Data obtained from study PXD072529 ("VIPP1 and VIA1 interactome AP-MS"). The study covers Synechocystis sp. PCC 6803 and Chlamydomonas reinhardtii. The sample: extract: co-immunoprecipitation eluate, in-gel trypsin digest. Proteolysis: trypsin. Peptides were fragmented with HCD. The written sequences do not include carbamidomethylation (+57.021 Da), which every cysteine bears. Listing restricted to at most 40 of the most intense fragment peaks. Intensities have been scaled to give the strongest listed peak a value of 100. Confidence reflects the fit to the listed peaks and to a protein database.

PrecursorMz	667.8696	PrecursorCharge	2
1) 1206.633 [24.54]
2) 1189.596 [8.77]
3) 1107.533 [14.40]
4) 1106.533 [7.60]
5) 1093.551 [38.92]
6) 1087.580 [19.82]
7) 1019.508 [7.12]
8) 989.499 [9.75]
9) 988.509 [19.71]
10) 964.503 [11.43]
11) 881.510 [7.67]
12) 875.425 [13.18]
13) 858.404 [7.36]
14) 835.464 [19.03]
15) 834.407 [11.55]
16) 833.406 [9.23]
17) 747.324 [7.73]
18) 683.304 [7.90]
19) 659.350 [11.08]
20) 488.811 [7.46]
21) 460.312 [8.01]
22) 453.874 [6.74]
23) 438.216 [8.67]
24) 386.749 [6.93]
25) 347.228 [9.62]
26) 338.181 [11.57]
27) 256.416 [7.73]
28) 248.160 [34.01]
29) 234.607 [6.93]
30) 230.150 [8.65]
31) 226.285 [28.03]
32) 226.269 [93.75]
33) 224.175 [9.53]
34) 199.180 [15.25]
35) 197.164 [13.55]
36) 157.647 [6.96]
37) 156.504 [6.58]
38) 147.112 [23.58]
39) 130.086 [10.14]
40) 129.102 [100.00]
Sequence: KLEEFNNLVTK - confident
Molecular formula: C60H99N15O19
Calculated monoisotopic mass: 1333.7242 Da
Precursor error: +0.4 ppm
Explained intensity: 55%
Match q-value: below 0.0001
Source protein: Uncharacterized protein (CHLRE_16g680000v5, A8J3U9)
Protein positions: 217-227
Species: Chlamydomonas reinhardtii
Order taken from the database: F5-N7
Labelled peaks: 147.112 -> y1 | 248.160 -> y2 | 347.228 -> y3 | 460.312 -> y4 | 835.464 -> y7 | 964.503 -> y8 | 1093.551 -> y9 | 1206.633 -> y10 | 875.425 -> b7 | 438.216 -> b7²⁺ | 988.509 -> b8 | 1087.580 -> b9 | 129.102 -> y1-H2O | 130.086 -> y1-NH3 | 230.150 -> y2-H2O | 224.175 -> b2-H2O | 858.404 -> b7-NH3 | 659.350 -> prec-NH3²⁺